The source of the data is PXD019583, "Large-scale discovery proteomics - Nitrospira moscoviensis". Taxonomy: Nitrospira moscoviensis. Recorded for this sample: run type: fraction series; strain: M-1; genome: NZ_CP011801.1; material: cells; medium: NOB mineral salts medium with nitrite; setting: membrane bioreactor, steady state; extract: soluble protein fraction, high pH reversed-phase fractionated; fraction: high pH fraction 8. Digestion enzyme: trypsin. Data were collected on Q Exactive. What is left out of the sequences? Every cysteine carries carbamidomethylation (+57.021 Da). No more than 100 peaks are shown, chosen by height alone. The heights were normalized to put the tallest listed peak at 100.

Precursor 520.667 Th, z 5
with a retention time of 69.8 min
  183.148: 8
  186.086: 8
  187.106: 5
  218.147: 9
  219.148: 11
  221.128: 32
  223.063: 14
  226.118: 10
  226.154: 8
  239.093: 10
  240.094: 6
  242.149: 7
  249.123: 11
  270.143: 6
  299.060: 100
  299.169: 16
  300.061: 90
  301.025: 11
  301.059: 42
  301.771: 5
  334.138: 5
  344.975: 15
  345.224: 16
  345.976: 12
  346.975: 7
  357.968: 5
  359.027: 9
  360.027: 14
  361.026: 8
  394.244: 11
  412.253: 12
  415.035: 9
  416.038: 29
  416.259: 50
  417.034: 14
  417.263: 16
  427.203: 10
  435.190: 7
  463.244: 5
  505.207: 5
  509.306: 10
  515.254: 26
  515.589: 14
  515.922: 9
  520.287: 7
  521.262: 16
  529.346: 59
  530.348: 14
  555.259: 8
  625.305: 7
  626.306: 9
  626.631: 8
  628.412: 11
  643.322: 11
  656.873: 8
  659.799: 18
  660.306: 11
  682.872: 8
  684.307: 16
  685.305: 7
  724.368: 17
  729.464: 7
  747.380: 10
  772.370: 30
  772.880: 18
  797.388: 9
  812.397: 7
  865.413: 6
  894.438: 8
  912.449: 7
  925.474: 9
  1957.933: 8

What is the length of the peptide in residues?
The peptide is 22 residues long.

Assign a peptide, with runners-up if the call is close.
QGILPLTFADPKDYDKIEQHDR
Reliability: 0.99
Alternatives: -

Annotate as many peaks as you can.
186.086 [b2]; 299.169 [b3]; 334.138 [y5-NH3 2+]; 394.244 [b4-H2O]; 412.253 [b4]; 427.203 [y3]; 463.244 [y7 2+]; 509.306 [b5]; 515.254 [y12 3+]; 515.589 [y12 3+ iso1]; 515.922 [y12 3+ iso2]; 555.259 [y4]; 626.306 [y15 3+]; 659.799 [y10 2+]; 660.306 [y10 2+ iso1]; 684.307 [y5]; 685.305 [y5 iso1]; 772.370 [y12 2+]; 797.388 [y6]; 865.413 [y14 2+]; 925.474 [y7]
Probably co-isolated: GVHTFTVSTVIAGLR, 3+, precursor 519.96. Ions: 345.224 [y3]; 416.259 [y4]; 529.346 [y5]; 628.412 [y6]; 643.322 [b6]; 729.464 [y7]